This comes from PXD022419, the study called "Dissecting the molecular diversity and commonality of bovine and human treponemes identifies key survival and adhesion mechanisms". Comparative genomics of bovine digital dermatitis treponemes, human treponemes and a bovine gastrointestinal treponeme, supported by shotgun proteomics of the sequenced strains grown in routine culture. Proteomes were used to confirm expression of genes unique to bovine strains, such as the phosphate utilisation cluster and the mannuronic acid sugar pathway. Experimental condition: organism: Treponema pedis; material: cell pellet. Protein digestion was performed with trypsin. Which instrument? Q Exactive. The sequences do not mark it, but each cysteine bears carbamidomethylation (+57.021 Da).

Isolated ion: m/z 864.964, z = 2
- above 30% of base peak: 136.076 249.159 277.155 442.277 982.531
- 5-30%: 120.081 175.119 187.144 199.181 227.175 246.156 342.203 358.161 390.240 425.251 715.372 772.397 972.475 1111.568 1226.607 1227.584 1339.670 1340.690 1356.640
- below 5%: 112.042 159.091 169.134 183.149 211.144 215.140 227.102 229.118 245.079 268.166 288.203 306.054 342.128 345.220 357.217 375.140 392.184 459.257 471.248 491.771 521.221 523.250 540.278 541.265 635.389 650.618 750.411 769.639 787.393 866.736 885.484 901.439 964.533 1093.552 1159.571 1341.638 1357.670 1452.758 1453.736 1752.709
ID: LYILDEPLGGTDPVAR (very strong)
Mods: none; Calculated monoisotopic mass: 1727.9094 Da; Share of listed intensity explained: 85%; Bonds covered: 12 of 15; From protein: ABC transporter ATP-binding protein (TPE_0536, S5ZKD2); Position in protein: 149-164; Precursor neutral mass: 1727.913 Da; Residues the ladder does not order: L1-Y2, G10-D12
Peak assignments:
175.119 y1 +R
246.156 y2 +A
345.220 y3 +V
442.277 y4 +P
715.372 y7 +GTD
772.397 y8 +G
885.484 y9 +L
982.531 y10 +P
491.771 y10(2+)
1111.568 y11 +E
1226.607 y12 +D
1339.670 y13 +L
1452.758 y14 +I
277.155 b2 +LY
390.240 b3 +I
425.251 y4-NH3
540.278 y5-NH3
964.533 y10-H2O
1093.552 y11-H2O
249.159 a2
183.149 internal-PL-CO
199.181 internal-IL-CO
211.144 internal-PL
227.102 internal-EP
227.175 internal-IL
229.118 internal-LD
245.079 internal-DE
268.166 internal-PLG
342.128 internal-DEP
342.203 internal-ILD
358.161 internal-LDE
471.248 internal-ILDE
541.265 internal-PLGGTD
136.076 Imm-Y